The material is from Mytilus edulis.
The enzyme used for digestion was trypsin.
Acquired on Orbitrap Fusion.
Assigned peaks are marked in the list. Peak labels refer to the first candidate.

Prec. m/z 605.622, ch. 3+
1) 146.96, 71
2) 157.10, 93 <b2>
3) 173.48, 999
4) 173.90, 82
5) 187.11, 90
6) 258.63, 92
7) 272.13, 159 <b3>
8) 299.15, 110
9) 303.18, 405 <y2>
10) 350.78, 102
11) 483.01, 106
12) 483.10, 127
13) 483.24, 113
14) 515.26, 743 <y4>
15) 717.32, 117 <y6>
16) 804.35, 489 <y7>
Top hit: GVDVNELNGISSDPDQR
Conf.: 0.90
Mods: none
Chemical formula: C73H119N23O31
Theoretical neutral mass: 1813.8442 Da
Backbone bonds with an ion: 6 of 16
From protein: COL6A (MEDL_55952, A0A8S3URJ1)
Residues: 170-186
Neutral mass: 1813.844 Da